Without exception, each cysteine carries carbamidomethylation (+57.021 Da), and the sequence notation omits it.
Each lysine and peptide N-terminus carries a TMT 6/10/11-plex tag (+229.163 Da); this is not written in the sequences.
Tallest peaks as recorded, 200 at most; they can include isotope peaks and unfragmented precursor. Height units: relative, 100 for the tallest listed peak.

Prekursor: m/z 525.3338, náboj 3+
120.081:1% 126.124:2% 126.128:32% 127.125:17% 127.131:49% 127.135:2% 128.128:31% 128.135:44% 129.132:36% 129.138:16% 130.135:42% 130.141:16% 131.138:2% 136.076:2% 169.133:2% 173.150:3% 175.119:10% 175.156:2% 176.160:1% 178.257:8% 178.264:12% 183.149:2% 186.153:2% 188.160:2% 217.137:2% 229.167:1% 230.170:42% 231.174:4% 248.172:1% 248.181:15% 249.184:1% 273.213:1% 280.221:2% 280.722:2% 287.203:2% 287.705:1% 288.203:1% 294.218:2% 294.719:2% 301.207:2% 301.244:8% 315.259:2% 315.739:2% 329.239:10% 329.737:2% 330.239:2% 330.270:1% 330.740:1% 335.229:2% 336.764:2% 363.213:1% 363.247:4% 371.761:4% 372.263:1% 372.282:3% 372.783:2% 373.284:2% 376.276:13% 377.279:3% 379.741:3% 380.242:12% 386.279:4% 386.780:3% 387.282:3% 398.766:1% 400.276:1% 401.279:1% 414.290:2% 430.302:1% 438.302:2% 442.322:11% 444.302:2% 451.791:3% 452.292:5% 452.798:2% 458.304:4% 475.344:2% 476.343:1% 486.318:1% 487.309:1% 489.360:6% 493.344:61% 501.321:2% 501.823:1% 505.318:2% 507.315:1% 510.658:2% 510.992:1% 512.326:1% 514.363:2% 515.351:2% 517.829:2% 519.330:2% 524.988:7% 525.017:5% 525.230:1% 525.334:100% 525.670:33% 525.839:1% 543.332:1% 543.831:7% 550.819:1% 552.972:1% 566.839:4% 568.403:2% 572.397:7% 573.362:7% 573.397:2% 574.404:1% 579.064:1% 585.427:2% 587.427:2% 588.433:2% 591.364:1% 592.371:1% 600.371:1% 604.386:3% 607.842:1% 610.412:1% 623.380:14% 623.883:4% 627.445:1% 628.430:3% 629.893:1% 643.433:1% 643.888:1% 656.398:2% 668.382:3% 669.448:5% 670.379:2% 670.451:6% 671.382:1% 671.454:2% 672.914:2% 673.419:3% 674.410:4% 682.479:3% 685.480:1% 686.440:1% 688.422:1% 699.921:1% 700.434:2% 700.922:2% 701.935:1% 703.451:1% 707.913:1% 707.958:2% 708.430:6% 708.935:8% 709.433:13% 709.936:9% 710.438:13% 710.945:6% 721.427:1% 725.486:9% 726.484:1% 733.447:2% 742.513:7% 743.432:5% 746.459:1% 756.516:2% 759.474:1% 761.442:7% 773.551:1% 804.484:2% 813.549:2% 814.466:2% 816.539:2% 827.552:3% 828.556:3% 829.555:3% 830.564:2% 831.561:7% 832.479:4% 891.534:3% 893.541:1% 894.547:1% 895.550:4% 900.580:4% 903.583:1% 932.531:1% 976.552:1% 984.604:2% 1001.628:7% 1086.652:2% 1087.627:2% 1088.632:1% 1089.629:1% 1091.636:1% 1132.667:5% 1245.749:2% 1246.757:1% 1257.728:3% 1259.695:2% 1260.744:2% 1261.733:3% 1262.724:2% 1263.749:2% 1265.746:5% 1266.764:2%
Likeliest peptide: VIMTSAPLKR [secure]
Formula: C65[13C]8H130N16[15N]2O17S | Theoretical neutral mass: 1572.9791 Da | Backbone bonds with an ion: 7 of 9 | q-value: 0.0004 | Neutral mass: 1572.980 Da
Peak assignments:
mz,ion
126.124,tag reporter
126.128,tag reporter
127.125,tag reporter
127.131,tag reporter
127.135,tag reporter
128.128,tag reporter
128.135,tag reporter
129.132,tag reporter
129.138,tag reporter
130.135,tag reporter
130.141,tag reporter
131.138,tag reporter
175.119,y1
230.170,cleaved tag
231.174,cleaved tag 13C
301.244,a1
329.239,b1
330.239,b1 13C
363.247,y4-NH3++
371.761,y4++
372.263,y4++ 13C
398.766,y5-NH3++
442.322,b2
501.321,y7++
501.823,y7++ 13C
514.363,y2-H2O
515.351,y2-NH3
519.330,p-H2O+++
525.334,p+++
525.670,p+++ 13C
566.839,y8++
568.403,internal PLK
573.362,b3
623.380,y9++
623.883,y9++ 13C
627.445,y3-H2O
628.430,y3-NH3
656.398,b4-H2O
674.410,b4
700.434,b9++
725.486,y4-NH3
726.484,y4-NH3 13C
733.447,a5
742.513,y4
743.432,b5-H2O
761.442,b5
804.484,a6
813.549,y5
814.466,b6-H2O
832.479,b6
900.580,y6
984.604,y7-NH3
1001.628,y7
1132.667,y8
1245.749,y9
1246.757,y9 13C

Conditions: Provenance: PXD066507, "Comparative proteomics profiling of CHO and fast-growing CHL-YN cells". Sample source (organism): Cricetulus griseus. Recorded for this sample: tmt channels: CHO-K1-IgG cells, CHL-YN-IgG cells, lung tissue (triplicates); fraction: 23. The proteins underwent trypsin digestion. Tandem mass spectra were obtained on Orbitrap Fusion Lumos by means of HCD fragmentation.